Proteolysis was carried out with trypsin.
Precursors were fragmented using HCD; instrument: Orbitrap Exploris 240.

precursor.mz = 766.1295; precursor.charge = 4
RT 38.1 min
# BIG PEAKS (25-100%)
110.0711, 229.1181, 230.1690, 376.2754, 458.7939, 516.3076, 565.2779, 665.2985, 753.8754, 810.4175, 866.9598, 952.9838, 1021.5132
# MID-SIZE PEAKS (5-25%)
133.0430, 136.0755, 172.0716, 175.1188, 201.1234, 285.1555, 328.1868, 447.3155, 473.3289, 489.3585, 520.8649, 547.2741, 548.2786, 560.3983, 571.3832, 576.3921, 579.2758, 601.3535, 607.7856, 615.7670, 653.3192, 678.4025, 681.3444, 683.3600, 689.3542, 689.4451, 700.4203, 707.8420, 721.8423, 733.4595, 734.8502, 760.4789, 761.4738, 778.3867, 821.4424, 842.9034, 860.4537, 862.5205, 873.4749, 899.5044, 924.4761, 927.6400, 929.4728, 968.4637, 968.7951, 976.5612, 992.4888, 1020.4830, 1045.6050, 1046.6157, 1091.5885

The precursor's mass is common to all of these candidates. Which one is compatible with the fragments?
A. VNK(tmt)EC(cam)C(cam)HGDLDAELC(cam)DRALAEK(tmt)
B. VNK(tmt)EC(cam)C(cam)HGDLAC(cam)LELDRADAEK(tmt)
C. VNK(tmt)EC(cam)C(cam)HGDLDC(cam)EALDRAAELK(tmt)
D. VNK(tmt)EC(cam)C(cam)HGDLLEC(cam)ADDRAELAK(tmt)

D fits best.

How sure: almost certain
Annotated peaks:
516.3076: y7(2+)
110.0711: H immonium
952.9838: y15(2+)
376.2754: y1
665.2985: b9(2+)
230.1690: intact tag
866.9598: y13(2+)
458.7939: y6(2+)
753.8754: y11(2+)
810.4175: y12(2+)
229.1181: int. DL
1021.5132: y16(2+)
689.3542: y10(2+)
721.8423: b10(2+)
924.4761: y14(2+)
447.3155: y2
579.2758: b7(2+)
133.0430: C(cam) immonium
681.3444: y16(3+)
607.7856: b8(2+)
860.4537: b5
560.3983: y3
700.4203: b4
1020.4830: b6
992.4888: a6
778.3867: b11(2+)
842.9034: b12(2+)
201.1234: int. DL-CO
571.3832: b3
601.3535: int. NK(tmt)E
760.4789: y5
689.4451: y4